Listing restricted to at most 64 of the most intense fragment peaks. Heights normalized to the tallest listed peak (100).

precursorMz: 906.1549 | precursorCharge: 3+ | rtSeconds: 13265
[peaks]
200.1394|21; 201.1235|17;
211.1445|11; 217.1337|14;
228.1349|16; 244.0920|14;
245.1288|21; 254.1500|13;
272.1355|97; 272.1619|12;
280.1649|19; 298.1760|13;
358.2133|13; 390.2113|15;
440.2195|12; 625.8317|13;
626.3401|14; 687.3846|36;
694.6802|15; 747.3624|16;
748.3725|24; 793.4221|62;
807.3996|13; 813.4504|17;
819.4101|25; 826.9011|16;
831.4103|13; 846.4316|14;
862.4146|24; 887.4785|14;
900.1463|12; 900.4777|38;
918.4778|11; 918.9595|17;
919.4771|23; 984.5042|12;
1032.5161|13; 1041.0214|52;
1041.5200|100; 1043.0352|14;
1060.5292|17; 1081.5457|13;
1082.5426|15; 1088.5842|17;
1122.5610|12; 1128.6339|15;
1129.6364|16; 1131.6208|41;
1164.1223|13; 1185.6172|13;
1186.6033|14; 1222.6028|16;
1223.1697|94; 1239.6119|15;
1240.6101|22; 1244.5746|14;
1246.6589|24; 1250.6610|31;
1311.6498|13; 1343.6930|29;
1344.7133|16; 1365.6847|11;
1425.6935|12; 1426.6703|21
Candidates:
  RDPAPVLPLREEPDLLSWLEASGR	strong, 90%
Mods: none
Chemical formula: C121H194N34O37
Monoisotopic mass: 2715.4344 Da
Precursor error: +3.1 ppm
Matched intensity: 34%
Backbone bonds with an ion: 7 of 23
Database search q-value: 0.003
Measured neutral mass: 2715.443 Da
Ions assigned: b2 = 272.1355 | y4 = 390.2113 | b4 = 440.2195 | b12(2+) = 687.3846 | b14(2+) = 793.4221 | precursor-H2O(3+) = 900.1463 | precursor-NH3(3+) = 900.4777 | y17(2+) = 984.5042 | y10 = 1131.6208 | b20(2+) = 1164.1223 | y22(2+) = 1223.1697 | y11 = 1246.6589 | y12 = 1343.6930

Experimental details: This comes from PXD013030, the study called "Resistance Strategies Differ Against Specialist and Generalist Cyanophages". The sample: organism: Synechococcus; treatment: cyanophage infection. Protease: trypsin. Instrument used: Q Exactive. Fragmentation used: HCD.